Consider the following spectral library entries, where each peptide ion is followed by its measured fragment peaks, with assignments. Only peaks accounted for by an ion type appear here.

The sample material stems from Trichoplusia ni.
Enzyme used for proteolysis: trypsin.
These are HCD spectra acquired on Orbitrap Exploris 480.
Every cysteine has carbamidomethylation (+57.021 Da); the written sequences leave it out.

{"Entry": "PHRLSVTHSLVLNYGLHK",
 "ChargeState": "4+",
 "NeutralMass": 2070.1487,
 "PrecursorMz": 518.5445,
 "mz_values": [129.102, 130.086, 136.076, 147.113, 201.123, 251.150, 266.161, 284.172, 308.172, 310.176, 339.186, 376.881, 454.277, 455.751, 464.759, 494.279, 499.270, 508.275, 555.811, 564.817, 614.351, 617.342, 670.893, 690.406, 714.356, 727.915, 731.383, 773.443, 791.452, 827.445, 844.467, 943.534],
 "intensity_values": [26.1, 20.2, 73.6, 19.4, 8.8, 6.8, 17.7, 41.5, 8.9, 9.1, 36.3, 12.5, 35.0, 8.1, 35.6, 11.3, 86.9, 100.0, 56.0, 62.6, 47.4, 31.6, 10.8, 8.6, 14.4, 15.5, 35.3, 14.2, 11.9, 12.3, 27.2, 12.4],
 "assignment": ["y1-H2O+", "y1-NH3+", "Imm-Y", "y1+", "LS internal", "LH internal", "y2-H2O+", "y2+", "GLH internal", "b8+++", "b9+++", "b10+++", "y4+", "b8-H2O++", "b8++", "y13+++", "b9-H2O++", "b9++", "b10-H2O++", "b10++", "b11++", "y5+", "b12++", "b6+", "y6-NH3+", "b13++", "y6+", "b7-H2O+", "b7+", "y7-NH3+", "y7+", "y8+"]}
How sure: 99%

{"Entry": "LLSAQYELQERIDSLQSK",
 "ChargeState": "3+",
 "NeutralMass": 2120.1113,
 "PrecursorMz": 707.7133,
 "mz_values": [129.102, 130.086, 131.082, 136.076, 147.113, 159.076, 173.128, 199.180, 200.102, 201.124, 216.135, 227.175, 234.145, 287.135, 296.197, 314.208, 344.193, 345.178, 362.204, 450.199, 475.288, 562.320, 602.321, 658.863, 723.384, 790.424, 796.402, 804.916, 860.433, 868.941, 904.464, 939.471, 939.970, 946.535, 947.979, 948.479, 1004.523, 1075.578, 1203.631, 1316.718, 1445.764, 1608.828],
 "intensity_values": [16.6, 8.1, 12.0, 9.2, 12.4, 10.6, 5.9, 100.0, 5.8, 5.3, 5.1, 37.1, 34.9, 11.7, 8.4, 9.0, 5.3, 7.6, 8.0, 6.4, 4.5, 17.3, 6.5, 9.1, 13.9, 4.0, 7.2, 34.5, 18.0, 16.4, 15.4, 9.3, 15.4, 3.6, 73.6, 94.1, 12.2, 6.4, 9.2, 6.5, 8.8, 6.2],
 "assignment": ["y1-H2O+", "y1-NH3+", "SA-CO internal", "Imm-Y", "y1+", "SA internal", "LS-CO internal", "a2+", "AQ internal", "LS internal", "y2-H2O+", "b2+", "y2+", "SAQ internal", "b3-H2O+", "b3+", "y3-H2O+", "y3-NH3+", "y3+", "SAQY internal", "y4+", "y5+", "y10++", "y11++", "y12++", "y7+", "y13-NH3++", "y13++", "y14-NH3++", "y14++", "y15++", "y16-NH3++", "y16-NH3++ 13C", "y8+", "y16++", "y16++ 13C", "y17++", "y9+", "y10+", "y11+", "y12+", "y13+"]}
How sure: 99%